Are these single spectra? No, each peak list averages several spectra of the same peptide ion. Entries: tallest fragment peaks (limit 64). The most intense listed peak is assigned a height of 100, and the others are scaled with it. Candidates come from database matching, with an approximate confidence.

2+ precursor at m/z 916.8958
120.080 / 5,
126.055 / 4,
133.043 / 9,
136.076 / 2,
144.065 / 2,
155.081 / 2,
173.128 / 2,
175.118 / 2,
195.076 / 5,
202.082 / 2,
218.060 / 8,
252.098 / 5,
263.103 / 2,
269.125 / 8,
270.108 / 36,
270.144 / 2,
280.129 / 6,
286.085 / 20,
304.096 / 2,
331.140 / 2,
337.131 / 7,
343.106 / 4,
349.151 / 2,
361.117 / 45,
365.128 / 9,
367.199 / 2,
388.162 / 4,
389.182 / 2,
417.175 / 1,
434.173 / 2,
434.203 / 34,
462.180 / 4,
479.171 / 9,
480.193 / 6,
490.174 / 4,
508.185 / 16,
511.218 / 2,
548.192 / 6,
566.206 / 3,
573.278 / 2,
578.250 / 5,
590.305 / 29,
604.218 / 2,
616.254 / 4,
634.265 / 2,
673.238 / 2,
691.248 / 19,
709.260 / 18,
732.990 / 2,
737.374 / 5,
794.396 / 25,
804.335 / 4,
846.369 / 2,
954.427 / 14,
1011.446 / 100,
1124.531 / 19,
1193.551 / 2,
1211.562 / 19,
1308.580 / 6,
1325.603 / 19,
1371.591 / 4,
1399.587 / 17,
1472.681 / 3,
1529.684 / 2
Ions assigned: y2+ at 280.129, y4+ at 434.203, y5+ at 590.305, y6+ at 737.374, y7+ at 794.396, y8+ at 954.427, y9+ at 1011.446, y10+ at 1124.531, y11+ at 1211.562, y12+ at 1325.603, y13+ at 1472.681, y14+ at 1529.684, b1+ at 144.065, b2+ at 304.096, b3+ at 361.117, b4+ at 508.185, b6+ at 709.260, b12+ at 1399.587, y2-NH3+ at 263.103, y4-NH3+ at 417.175, y5-NH3+ at 573.278, y11-H2O+ at 1193.551, y12-NH3+ at 1308.580, b2-H2O+ at 286.085, b3-H2O+ at 343.106, b4-H2O+ at 490.174, b5-H2O+ at 604.218, b6-H2O+ at 691.248, b7-H2O+ at 804.335, a4+ at 480.193, a12+ at 1371.591, int PG at 155.081, int NS at 202.082, int C[Carbamidomethyl]G at 218.060, int PGN at 269.125, int IGC[Carbamidomethyl] at 331.140, int FNS at 349.151, int C[Carbamidomethyl]GF at 365.128, int IGC[Carbamidomethyl]G at 388.162, int C[Carbamidomethyl]GFN at 479.171, F immonium at 120.080, C(cam) immonium at 133.043
Possible identities:
1. [Acetyl]-TC[Carbamidomethyl]GFNSIGC[Carbamidomethyl]GFRPGNF (prob. 99%)
Molecular formula: C79H113N23O24S2 | Backbone bonds with an ion: 13 of 15 | From protein: Keratin, type II cuticular Hb3 (KRT83, P78385) | Protein positions: 2-17 | Order not shown by the fragments: P13-G14, N15-F16

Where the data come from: This sample is of Homo sapiens origin. The technique used to fragment the peptides was HCD.